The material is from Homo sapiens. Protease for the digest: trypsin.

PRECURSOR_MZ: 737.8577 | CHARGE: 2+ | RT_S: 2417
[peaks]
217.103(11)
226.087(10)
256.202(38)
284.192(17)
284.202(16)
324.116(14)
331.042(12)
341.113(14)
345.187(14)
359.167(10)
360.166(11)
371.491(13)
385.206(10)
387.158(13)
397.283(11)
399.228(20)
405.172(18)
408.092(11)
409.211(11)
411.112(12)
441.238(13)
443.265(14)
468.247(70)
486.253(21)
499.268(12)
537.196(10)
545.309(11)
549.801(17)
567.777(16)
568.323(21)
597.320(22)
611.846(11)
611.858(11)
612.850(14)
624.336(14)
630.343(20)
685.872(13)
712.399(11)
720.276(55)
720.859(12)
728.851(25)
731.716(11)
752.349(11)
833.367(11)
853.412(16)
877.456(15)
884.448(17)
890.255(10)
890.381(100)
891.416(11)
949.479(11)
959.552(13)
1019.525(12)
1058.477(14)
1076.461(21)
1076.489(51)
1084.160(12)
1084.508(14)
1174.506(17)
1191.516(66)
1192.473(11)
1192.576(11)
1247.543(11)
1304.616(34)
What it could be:
1. (cam)-ILDSVGIEADDDR (prob. 0.85)
2. none of these (prob. 0.15)
Molecular formula: C60H99N17O26 | Calculated mass: 1473.6947 Da | Cleavages seen: 8 of 12 | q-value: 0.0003 | Taxon: Homo sapiens | Observed mass: 1473.701 Da | Order not shown by the fragments: E8-D10, D11-R13
Fragment annotation: y3 +DDR = 405.172, y6 +EAD = 720.276, y7 +I = 833.367, y8 +G = 890.381, y10 +SV = 1076.489, y11 +D = 1191.516, y12 +L = 1304.616, b2 +(cam)-IL = 284.192, b3 +D = 399.228, b4 +S = 486.253, y3-H2O = 387.158, y10-H2O = 1058.477, y11-NH3 = 1174.506, b4-H2O = 468.247, b6-H2O = 624.336, a2 = 256.202, prec-H2O²⁺ = 728.851